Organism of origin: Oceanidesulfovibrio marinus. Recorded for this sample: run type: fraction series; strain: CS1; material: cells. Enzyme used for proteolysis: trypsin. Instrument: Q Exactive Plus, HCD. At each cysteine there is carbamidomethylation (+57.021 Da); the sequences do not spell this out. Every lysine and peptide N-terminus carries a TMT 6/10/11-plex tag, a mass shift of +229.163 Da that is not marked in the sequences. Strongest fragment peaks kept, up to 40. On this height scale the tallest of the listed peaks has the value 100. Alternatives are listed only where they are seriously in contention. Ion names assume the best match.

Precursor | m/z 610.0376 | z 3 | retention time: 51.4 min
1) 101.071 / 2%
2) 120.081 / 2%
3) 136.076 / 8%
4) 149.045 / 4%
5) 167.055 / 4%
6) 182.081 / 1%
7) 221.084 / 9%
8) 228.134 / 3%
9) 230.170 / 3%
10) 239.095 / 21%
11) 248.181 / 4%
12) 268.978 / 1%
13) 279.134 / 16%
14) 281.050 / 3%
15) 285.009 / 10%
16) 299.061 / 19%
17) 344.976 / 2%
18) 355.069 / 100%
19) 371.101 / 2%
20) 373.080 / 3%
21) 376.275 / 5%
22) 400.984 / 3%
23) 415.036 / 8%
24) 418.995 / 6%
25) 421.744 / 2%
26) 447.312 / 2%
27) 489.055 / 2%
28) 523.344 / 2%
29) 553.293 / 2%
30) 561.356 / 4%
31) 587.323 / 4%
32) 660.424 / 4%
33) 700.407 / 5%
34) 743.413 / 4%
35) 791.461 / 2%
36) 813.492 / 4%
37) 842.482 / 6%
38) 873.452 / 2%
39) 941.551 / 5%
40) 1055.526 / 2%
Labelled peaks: 101.071 = immonium Q; 230.170 = tag ion; 376.275 = y1; 447.312 = y2; 561.356 = y3; 660.424 = y4; 743.413 = b5; 842.482 = b6; 941.551 = b7
Putative peptide: DDLLGVVQVVNAK
Match confidence: fairly confident
Could also be: nothing close
Modifications: only the fixed ones | Chemical formula: C76[13C]8H144N18[15N]2O24 | Theoretical neutral mass: 1827.0871 Da | Order not shown by the fragments: D1-G5, Q8-V9